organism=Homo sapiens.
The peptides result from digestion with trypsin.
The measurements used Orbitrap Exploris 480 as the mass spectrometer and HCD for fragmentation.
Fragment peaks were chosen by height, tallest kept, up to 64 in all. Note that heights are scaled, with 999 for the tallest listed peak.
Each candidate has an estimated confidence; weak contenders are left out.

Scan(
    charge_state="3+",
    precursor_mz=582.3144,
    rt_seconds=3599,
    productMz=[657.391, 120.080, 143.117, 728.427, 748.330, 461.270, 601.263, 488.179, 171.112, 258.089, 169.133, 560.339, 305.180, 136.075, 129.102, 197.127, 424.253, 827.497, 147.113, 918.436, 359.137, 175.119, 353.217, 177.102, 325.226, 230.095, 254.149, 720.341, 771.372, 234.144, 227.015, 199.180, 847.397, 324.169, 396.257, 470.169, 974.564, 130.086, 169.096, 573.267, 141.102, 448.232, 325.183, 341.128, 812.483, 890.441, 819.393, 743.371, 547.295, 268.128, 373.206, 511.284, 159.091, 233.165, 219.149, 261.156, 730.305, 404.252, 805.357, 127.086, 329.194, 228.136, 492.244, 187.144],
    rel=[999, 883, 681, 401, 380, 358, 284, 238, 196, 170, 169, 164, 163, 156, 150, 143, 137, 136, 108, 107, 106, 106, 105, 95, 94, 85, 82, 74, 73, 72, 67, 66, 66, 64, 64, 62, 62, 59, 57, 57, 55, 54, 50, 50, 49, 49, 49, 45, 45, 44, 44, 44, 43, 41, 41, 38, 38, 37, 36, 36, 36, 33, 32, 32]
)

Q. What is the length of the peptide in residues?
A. 17 residues.

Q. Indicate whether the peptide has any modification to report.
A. Yes: carbamidomethylation on C4.

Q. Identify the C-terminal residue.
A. It is lysine (K).

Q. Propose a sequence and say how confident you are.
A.
- GLPC[Carbamidomethyl]TELFVAPVGVASK	99%

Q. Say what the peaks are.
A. 657.39 = y(7)+ | 120.08 = imm F | 143.12 = a(2)+ | 728.43 = y(8)+ | 748.33 = int. PC[Carbamidomethyl]TELF | 461.27 = y(5)+ | 601.26 = int. PC[Carbamidomethyl]TEL | 488.18 = int. PC[Carbamidomethyl]TE | 171.11 = b(2)+ | 258.09 = int. PC[Carbamidomethyl] | 169.13 = int. PV-CO | 560.34 = y(6)+ | 305.18 = y(3)+ | 129.10 = y(1)-H2O+ | 197.13 = int. PV | 424.25 = int. PVGVA | 827.50 = y(9)+ | 147.11 = y(1)+ | 918.44 = b(8)+ | 359.14 = int. PC[Carbamidomethyl]T | 353.22 = int. PVGV | 230.10 = int. PC[Carbamidomethyl]-CO | 254.15 = int. PVG | 771.37 = b(7)+ | 234.14 = y(2)+ | 974.56 = y(10)+ | 130.09 = y(1)-NH3+ | 169.10 = int. AP | 141.10 = int. AP-CO | 341.13 = int. PC[Carbamidomethyl]T-H2O | 890.44 = a(8)+ | 743.37 = a(7)+ | 511.28 = int. PVGVAS | 404.25 = y(4)+ | 228.14 = int. GVA

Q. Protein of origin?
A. Ladinin-1 (LAD1, O00515), residues 425 to 441.

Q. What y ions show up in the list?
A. y1, y2, y3, y4, y5, y6, y7, y8, y9 and y10.

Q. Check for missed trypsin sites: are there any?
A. Count: 0.

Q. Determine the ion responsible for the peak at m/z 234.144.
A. The ion at m/z 234.144 is y(2)+, corresponding to the last 2 residues (SK), charge 1+.